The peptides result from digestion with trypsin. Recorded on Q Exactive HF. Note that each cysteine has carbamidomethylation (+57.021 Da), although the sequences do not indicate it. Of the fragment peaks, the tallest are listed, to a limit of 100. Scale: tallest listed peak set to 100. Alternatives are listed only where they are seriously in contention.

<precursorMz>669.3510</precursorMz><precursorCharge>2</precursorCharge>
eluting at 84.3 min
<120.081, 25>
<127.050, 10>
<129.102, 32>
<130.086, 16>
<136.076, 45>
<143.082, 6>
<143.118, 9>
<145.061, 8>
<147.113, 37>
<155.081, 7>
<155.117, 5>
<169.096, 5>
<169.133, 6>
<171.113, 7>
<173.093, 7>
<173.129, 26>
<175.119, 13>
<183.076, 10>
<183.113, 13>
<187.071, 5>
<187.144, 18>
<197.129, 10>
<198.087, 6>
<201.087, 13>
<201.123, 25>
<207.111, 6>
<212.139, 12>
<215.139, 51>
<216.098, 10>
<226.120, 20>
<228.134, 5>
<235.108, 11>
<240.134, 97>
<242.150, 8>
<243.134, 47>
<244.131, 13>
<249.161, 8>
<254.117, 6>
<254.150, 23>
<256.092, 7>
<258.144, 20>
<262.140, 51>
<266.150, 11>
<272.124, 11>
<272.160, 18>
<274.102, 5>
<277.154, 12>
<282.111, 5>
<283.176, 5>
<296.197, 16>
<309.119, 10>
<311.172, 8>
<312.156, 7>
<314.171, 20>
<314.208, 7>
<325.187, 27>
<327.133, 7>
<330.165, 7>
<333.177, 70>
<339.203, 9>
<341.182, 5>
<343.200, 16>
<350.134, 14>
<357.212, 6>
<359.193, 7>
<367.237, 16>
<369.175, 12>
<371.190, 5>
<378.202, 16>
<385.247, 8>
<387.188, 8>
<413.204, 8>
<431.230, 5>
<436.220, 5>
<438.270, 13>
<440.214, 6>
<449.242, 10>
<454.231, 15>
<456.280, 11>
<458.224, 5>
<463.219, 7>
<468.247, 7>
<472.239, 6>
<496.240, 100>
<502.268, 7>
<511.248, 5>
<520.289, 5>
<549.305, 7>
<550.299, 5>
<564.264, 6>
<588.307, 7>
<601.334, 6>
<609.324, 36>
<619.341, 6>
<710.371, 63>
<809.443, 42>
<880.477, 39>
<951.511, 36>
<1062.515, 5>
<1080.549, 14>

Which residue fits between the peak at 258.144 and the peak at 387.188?
Here the gap is 129.044, a match for glutamate (E) with its residue mass of 129.043.

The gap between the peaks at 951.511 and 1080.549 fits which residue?
Gap of 129.038 observed, consistent with residue mass 129.043 for glutamate (E).

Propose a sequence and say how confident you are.
GSLEAAVTLYADK
Match probability: 99%

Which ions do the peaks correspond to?
127.05 (b2-H2O), 129.10 (y1-H2O), 130.09 (y1-NH3), 136.08 (imm. Y), 143.08 (int AA), 143.12 (int AV-CO), 145.06 (b2), 147.11 (y1), 171.11 (int AV), 173.09 (int EA-CO), 173.13 (int SL-CO), 183.08 (int EA-H2O), 183.11 (int SL-H2O), 187.07 (int AD), 187.14 (int TL-CO), 197.13 (int TL-H2O), 201.09 (int EA), 201.12 (int SL), 207.11 (int YA-CO), 215.14 (int TL), 235.11 (int YA), 240.13 (b3-H2O), 242.15 (int AAV), 243.13 (int LE), 244.13 (y2-H2O), 249.16 (int LY-CO), 254.15 (int AVT-H2O), 258.14 (b3), 262.14 (y2), 272.12 (int EAA), 272.16 (int AVT), 277.15 (int LY), 296.20 (int VTL-H2O), 312.16 (int SLE-H2O), 314.17 (int LEA), 314.21 (int VTL), 330.17 (int SLE), 333.18 (y3), 343.20 (int AAVT), 350.13 (int YAD), 359.19 (a4), 369.18 (b4-H2O), 371.19 (int EAAV), 378.20 (int TLY), 385.25 (int AVTL), 387.19 (b4), 440.21 (b5-H2O), 449.24 (int TLYA), 458.22 (b5), 463.22 (int LYAD), 496.24 (y4), 511.25 (b6-H2O), 609.32 (y5), 710.37 (y6), 809.44 (y7), 880.48 (y8), 951.51 (y9), 1080.55 (y10)

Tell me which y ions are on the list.
y1, y2, y3, y4, y5, y6, y7, y8, y9 and y10.